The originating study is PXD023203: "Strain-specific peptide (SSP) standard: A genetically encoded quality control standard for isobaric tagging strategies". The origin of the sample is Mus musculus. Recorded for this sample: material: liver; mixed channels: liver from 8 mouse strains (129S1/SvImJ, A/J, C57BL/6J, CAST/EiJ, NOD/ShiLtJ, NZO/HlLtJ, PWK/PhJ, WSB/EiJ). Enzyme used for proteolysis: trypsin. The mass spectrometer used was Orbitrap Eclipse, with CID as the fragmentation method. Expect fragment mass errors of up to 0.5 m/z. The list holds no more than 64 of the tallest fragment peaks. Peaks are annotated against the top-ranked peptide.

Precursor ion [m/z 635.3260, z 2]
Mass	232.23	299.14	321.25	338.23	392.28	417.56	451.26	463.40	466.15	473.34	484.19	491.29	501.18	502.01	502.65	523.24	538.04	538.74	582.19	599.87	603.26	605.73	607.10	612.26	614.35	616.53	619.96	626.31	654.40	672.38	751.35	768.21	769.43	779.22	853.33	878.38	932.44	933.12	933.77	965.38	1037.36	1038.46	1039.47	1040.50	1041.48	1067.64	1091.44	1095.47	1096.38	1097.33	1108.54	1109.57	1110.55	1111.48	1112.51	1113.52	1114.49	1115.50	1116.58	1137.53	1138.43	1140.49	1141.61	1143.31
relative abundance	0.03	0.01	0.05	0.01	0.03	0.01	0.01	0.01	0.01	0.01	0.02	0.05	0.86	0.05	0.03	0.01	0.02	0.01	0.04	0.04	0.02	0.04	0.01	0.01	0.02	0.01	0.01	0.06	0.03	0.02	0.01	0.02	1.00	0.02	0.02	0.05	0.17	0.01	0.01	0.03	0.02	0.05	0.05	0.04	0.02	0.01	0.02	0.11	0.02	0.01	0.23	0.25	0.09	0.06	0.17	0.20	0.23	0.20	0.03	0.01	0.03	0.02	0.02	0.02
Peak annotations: 392.28 (b1), 484.19 (y3-NH3), 491.29 (b2), 501.18 (y3), 502.01 (y3 M+1), 654.40 (b3), 769.43 (b4), 779.22 (y5), 878.38 (y6), 932.44 (b5), 1095.47 (b6), 1096.38 (b6 M+1)
First choice: [+304.2071]-SVYDYYR - secure
PTMs: a TMTpro tag on the N-terminus
Mass error: +1.0 ppm
Intensity explained: 50%
Bonds covered: 6 of 6
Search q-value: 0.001
Species: Mus musculus
Neutral mass: 1268.637 Da
Residues whose order the peaks leave open: none